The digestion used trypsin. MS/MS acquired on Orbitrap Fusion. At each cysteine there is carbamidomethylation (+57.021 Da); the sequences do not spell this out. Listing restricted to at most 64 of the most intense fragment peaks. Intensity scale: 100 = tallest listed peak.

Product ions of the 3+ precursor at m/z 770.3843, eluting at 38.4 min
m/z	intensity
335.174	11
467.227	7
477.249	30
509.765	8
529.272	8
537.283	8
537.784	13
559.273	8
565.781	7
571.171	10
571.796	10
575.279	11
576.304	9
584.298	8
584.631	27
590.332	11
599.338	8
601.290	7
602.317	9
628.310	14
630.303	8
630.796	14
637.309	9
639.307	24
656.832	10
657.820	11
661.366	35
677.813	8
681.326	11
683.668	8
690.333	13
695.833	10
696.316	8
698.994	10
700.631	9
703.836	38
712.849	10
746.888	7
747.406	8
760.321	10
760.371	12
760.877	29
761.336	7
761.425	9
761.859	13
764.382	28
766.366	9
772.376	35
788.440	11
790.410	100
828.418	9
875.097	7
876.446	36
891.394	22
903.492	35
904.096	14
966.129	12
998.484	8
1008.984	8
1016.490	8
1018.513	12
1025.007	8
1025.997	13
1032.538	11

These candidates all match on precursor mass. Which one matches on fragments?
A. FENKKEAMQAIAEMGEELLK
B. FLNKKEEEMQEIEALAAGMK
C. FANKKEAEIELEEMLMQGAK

Result: B, FLNKKEEEMQEIEALAAGMK. The counts of b and y ions that match are 1 for A, 15 for B and 2 for C.

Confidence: confident, 99%
Peak annotations: 335.174 y3 | 477.249 y5 | 509.765 b8^2 | 571.796 y11-H2O^2 | 575.279 b9^2 | 590.332 y6 | 630.303 b10-H2O^2 | 630.796 b10-NH3^2 | 637.309 y12-H2O^2 | 639.307 b10^2 | 661.366 y7 | 683.668 y18^3 | 703.836 b11^2 | 760.371 b12^2 | 764.382 precursor-H2O^3 | 766.366 y14-H2O^2 | 790.410 y8 | 903.492 y9 | 1016.490 b18^2 | 1018.513 b8 | 1025.007 y18^2 | 1032.538 y10